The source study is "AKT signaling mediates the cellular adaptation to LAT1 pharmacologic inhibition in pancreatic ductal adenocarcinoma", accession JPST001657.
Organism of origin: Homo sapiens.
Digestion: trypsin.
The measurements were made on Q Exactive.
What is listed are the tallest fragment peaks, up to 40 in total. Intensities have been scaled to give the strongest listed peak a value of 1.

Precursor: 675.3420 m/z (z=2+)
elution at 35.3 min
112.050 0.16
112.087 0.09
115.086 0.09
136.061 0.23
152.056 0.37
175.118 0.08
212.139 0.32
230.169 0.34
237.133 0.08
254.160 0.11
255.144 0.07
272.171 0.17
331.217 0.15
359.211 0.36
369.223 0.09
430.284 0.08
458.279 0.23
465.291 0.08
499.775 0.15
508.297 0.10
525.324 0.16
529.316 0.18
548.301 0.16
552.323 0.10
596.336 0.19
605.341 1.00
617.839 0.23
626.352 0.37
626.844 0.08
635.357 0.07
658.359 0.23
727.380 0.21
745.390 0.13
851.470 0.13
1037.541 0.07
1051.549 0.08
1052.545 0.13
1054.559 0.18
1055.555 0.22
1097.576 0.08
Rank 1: (+229.16)-EVAES(+79.97)PRPR - 99%
Modifications: a TMT 6/10/11-plex tag on the N-terminus and phosphorylation on S5; Chemical formula: C51[13C]4H94N16[15N]O20P; Mass error: -0.6 ppm; Protein: Pleckstrin homology-like domain family B member 1 (PHLDB1, Q86UU1); Order not fixed by the main ion series: P6-R7
Fragment ions:
  175.118 y1
  272.171 y2
  525.324 y4
  359.211 b1
  458.279 b2
  529.316 b3
  658.359 b4
  254.160 y2-H2O
  255.144 y2-NH3
  508.297 y4-NH3
  727.380 b5-H3PO4
  331.217 a1
  430.284 a2
  626.352 parent-H3PO4²⁺
  112.087 Imm-R-NH3
  230.169 whole tag